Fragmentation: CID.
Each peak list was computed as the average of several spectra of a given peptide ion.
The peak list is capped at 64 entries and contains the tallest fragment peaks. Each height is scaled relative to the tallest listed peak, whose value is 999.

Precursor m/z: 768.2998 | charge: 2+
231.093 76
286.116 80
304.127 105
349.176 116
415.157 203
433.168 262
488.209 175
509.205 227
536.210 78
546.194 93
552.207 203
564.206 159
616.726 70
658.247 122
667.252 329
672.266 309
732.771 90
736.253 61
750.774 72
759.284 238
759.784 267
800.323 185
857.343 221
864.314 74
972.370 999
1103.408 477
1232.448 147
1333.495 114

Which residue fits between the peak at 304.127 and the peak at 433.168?
Gap: 129.041 | Match: glutamate (E) | Residue mass: 129.043

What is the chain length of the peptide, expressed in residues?
It has 13 residues.

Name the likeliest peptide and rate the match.
AMTEMN[Deamidated]GQYC[Carbamidomethyl]SSR (secure, 99%)

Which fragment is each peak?
972.370 -> y(8), 1103.408 -> y(9), 667.252 -> y(11)²⁺, 672.266 -> y(5), 759.784 -> p-H2O²⁺ isotope, 433.168 -> b(4), 759.284 -> p-H2O²⁺, 509.205 -> y(4), 857.343 -> y(7), 552.207 -> y(9)²⁺, 415.157 -> b(4)-H2O, 800.323 -> y(6), 564.206 -> b(5), 1232.448 -> y(10), 658.247 -> y(11)-H2O²⁺, 349.176 -> y(3), 1333.495 -> y(11), 304.127 -> b(3), 546.194 -> b(5)-H2O, 732.771 -> y(12)²⁺, 286.116 -> b(3)-H2O, 536.210 -> a(5), 231.093 -> internal-TE, 864.314 -> b(8), 616.726 -> y(10)²⁺, 736.253 -> b(7)

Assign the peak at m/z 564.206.
The peak at m/z 564.206 is b(5): the first 5 residues (AMTEM), charge 1+.

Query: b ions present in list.
b3, b4, b5, b7 and b8.